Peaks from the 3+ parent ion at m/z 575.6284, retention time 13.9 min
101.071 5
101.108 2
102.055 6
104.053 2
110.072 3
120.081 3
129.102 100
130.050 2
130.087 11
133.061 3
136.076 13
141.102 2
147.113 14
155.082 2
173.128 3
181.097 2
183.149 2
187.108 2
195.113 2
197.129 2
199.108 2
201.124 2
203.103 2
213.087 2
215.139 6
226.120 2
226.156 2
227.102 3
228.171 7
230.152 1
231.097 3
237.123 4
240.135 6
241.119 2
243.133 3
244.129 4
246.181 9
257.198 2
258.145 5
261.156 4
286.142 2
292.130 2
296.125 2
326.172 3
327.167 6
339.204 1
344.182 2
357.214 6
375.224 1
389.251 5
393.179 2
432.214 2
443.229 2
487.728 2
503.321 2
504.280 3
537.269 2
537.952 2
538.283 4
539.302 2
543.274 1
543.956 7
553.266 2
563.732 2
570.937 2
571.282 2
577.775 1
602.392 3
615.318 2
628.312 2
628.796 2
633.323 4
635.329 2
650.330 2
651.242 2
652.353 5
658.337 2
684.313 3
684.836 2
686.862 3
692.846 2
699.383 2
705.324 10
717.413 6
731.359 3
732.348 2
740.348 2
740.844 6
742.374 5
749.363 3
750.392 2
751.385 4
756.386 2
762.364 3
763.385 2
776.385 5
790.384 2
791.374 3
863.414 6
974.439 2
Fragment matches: 133.061 -> y(1) +N; 261.156 -> y(2) +K; 389.251 -> y(3) +K; 504.280 -> y(4) +D; 633.323 -> y(5) +E; 762.364 -> y(6) +E; 863.414 -> y(7) +T; 432.214 -> y(7) 2+; 577.775 -> y(9) 2+ +YQ; 684.836 -> y(11) 2+ +LT; 749.363 -> y(12) 2+ +E; 228.171 -> b(2) +VK; 357.214 -> b(3) +E; 244.129 -> y(2)-NH3; 615.318 -> y(5)-H2O; 974.439 -> y(8)-NH3; 487.728 -> y(8)-NH3 2+; 740.348 -> y(12)-H2O 2+; 740.844 -> y(12)-NH3 2+; 339.204 -> b(3)-H2O; 101.071 -> immonium Q; 101.108 -> immonium K; 102.055 -> immonium E; 136.076 -> immonium Y
Rank 1: VKELTYQTEEDKKN
Probability: 0.99
Next best: none found
Elemental formula: C74H121N19O28; Monoisotopic mass: 1723.8628 Da; Share of listed intensity explained: 22%; Bonds covered: 10 of 13; Precursor neutral mass: 1723.863 Da; Stretches of unproven order: V1-K2, L4-T5, Y6-Q7

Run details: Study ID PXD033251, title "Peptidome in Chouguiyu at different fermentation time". Organism: Siniperca chuatsi. Sample conditions: material: fermented fish (Chouguiyu); treatment: spontaneous fermentation; time: 8 days fermentation; extract: peptide extract (0.01 M HCl, ethanol deproteinised). Proteolytic digestion was not part of the sample preparation. Note that the data were acquired on Q Exactive HF with HCD fragmentation.